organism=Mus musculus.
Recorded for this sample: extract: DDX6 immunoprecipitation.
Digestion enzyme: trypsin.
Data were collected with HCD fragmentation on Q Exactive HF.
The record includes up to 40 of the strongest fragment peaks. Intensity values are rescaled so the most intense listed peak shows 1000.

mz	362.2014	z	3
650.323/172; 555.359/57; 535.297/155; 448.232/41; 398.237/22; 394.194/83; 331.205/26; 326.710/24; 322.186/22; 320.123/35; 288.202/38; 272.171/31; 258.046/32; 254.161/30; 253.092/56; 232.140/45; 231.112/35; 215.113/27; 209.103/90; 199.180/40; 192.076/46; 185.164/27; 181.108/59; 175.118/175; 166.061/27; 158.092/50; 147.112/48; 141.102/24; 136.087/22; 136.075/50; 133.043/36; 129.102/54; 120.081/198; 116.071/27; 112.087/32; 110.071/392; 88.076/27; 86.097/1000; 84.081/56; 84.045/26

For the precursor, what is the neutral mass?
In daltons, 1083.582, from (m/z − 1.00728) × 3.

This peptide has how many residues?
10 residues.

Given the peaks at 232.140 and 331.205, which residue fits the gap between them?
The residue mass of valine (V) is 99.068, which matches the gap of 99.065.

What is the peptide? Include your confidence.
ILAHN(+0.98)GFVGR
Confidence: 0.99

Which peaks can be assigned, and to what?
175.12 y1+, 232.14 y2+, 331.21 y3+, 535.30 y5+, 650.32 y6+, 394.19 y7++, 158.09 y1-NH3+, 215.11 y2-NH3+, 199.18 a2+, 181.11 internal AH-CO, 209.10 internal AH, 253.09 internal HN(+0.98), 320.12 internal N(+0.98)GF, 322.19 internal LAH, 86.10 imm(L/I), 110.07 imm(H), 112.09 imm(R-NH3), 120.08 imm(F)

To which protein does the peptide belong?
Insulin-like growth factor 2 mRNA-binding protein 2 (Igf2bp2, Q5SF07), residues 272 to 281.

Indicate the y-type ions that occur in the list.
y1, y2, y3, y5, y6 and y7.

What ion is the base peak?
At m/z 86.097: imm(L/I), corresponding to the immonium ion of leucine or isoleucine.